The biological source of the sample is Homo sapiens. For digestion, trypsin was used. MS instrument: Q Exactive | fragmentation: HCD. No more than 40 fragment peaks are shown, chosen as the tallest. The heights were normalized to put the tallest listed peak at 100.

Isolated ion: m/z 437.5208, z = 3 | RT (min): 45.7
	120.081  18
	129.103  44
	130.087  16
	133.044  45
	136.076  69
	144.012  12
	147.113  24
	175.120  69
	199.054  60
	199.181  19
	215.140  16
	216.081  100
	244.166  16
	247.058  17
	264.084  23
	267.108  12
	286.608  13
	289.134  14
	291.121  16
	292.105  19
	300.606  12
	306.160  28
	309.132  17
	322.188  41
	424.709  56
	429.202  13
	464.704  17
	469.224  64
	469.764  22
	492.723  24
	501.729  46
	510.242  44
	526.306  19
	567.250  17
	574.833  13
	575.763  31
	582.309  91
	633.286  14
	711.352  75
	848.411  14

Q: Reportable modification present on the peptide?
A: Yes, it bears carbamidomethylation on C1.

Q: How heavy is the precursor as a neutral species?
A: The neutral mass is 1309.541 Da, from (m/z − 1.00728) × 3.

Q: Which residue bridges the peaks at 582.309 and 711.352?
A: The gap comes to 129.043. The residue that fits is glutamate (E), residue mass 129.043.

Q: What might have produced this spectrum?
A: C[+57.0215]MGNHELYMR
Estimated confidence: very strong
Next best: none found

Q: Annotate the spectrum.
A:
* 175.120 = y1+ +R
* 306.160 = y2+ +M
* 469.224 = y3+ +Y
* 582.309 = y4+ +L
* 711.352 = y5+ +E
* 848.411 = y6+ +H
* 424.709 = y6++
* 510.242 = y8++ +GN
* 575.763 = y9++ +M
* 300.606 = b5++
* 289.134 = y2-NH3+
* 501.729 = y8-NH3++
* 567.250 = y9-NH3++
* 133.044 = a1+
* 264.084 = a2+
* 267.108 = int. HE
* 309.132 = int. GNH
* 136.076 = imm. Y